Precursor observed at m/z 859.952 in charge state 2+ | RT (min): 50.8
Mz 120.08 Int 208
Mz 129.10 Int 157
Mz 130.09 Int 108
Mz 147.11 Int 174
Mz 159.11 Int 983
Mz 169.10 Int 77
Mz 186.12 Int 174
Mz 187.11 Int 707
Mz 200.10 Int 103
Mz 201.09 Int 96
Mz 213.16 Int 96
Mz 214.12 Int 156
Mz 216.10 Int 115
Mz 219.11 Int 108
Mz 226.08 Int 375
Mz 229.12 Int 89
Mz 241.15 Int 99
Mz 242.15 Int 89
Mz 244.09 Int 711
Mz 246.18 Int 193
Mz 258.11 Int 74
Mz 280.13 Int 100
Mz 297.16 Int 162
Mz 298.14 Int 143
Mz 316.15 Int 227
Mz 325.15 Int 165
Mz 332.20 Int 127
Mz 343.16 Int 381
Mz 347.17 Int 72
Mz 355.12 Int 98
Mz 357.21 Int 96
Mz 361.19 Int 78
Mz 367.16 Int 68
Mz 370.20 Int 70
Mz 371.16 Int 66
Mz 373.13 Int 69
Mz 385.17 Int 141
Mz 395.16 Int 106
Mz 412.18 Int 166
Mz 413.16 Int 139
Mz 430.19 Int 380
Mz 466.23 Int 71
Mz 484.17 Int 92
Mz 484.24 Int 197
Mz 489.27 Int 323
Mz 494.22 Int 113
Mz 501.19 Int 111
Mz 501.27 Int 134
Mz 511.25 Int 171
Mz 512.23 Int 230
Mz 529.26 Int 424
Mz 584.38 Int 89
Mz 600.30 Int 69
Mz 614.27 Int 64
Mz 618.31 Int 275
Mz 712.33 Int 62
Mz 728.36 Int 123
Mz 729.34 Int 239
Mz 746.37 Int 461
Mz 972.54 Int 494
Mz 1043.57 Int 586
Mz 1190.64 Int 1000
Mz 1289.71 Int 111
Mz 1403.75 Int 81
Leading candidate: SVENVFALIQENEVK
Reliability: high, 99%
Chemical formula: C76H123N19O26
Theoretical neutral mass: 1717.8887 Da
Matched intensity: 84%
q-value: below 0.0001
Protein match: Glutamine synthetase (glnA, B6EGQ9)
Protein's organism: Aliivibrio salmonicida
Neutral mass: 1717.889 Da
Order not fixed by the main ion series: S1-V2, N12-E13
Ions assigned:
120.08 → imm. F
129.10 → y1-H2O
130.09 → y1-NH3
147.11 → y1
159.11 → a2
169.10 → b2-H2O
186.12 → int(NV-CO)
187.11 → b2
214.12 → int(NV)
216.10 → int(EN-CO)
219.11 → int(FA)
226.08 → int(EN-H2O)
229.12 → int(VE)
242.15 → int(IQ)
244.09 → int(EN)
246.18 → y2
258.11 → int(QE)
298.14 → b3-H2O
316.15 → b3
325.15 → int(VEN-H2O)
332.20 → int(FAL)
343.16 → int(VEN)
355.12 → int(ENE-H2O)
357.21 → y3-H2O
361.19 → int(NVF)
373.13 → int(ENE)
412.18 → b4-H2O
413.16 → b4-NH3
430.19 → b4
489.27 → y4
501.19 → int(QENE)
501.27 → a5
511.25 → b5-H2O
512.23 → b5-NH3
529.26 → b5
600.30 → y5-H2O
618.31 → y5
728.36 → y6-H2O
746.37 → y6
972.54 → y8
1043.57 → y9
1190.64 → y10
1289.71 → y11
1403.75 → y12

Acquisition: Taxon: Aliivibrio salmonicida LFI1238. Cultures in minimal medium with 1% beta-chitin harvested at mid-exponential phase; supernatant, pellet and chitin-bound fractions; BugBuster lysis, TCA precipitation, short SDS-gel cleanup, in-gel trypsin digestion, C18 ZipTip; label-free LC-MS/MS on Q Exactive. Conditions of this sample: strain: LFI1238; medium: minimal medium with 1% beta-chitin as sole carbon source; time: mid-exponential phase. Enzyme: trypsin. Fragment spectra were generated by HCD and measured on Q Exactive.